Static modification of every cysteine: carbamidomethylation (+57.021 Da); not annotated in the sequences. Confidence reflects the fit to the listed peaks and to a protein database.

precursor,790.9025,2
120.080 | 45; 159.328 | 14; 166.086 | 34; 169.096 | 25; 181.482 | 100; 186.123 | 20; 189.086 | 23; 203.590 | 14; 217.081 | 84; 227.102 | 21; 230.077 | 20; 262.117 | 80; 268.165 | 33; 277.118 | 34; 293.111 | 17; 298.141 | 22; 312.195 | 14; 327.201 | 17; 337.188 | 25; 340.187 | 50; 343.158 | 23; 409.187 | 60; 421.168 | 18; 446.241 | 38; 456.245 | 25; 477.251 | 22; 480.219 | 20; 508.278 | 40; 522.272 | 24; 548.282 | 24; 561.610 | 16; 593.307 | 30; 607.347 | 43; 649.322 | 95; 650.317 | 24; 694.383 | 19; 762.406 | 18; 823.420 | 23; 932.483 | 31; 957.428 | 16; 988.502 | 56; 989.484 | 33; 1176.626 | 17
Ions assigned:
166.086	y1 +F
649.322	y6
762.406	y7 +L
988.502	y9 +PE
262.117	b2 +FN
409.187	b3 +F
522.272	b4 +L
593.307	b5 +A
932.483	b8 +PEL
277.118	y2-H2O
268.165	internal-PAV
298.141	internal-APE
340.187	internal-PEL
446.241	internal-NFLA
508.278	internal-PELPA
607.347	internal-PELPAV
120.080	imm F
Candidates, best first:
* FNFLAPELPAVSEF (confidence 99%)
Calculated monoisotopic mass: 1579.7922 Da | Explained intensity: 52% | Backbone bonds with an ion: 7 of 13 | From protein: Trifunctional enzyme subunit beta, mitochondrial (HADHB, P55084) | Residues whose order the peaks leave open: F1-N2, P6-E7, P9-E13

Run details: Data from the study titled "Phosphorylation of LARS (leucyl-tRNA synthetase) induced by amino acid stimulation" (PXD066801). Species: Homo sapiens. Sample details: strain: HEK293T; material: cells; genotype: overexpression of FLAG-tagged LARS; extract: anti-FLAG affinity purification, in-gel digest of LARS band. Protein digestion was performed with trypsin. The spectra were recorded on Orbitrap Eclipse.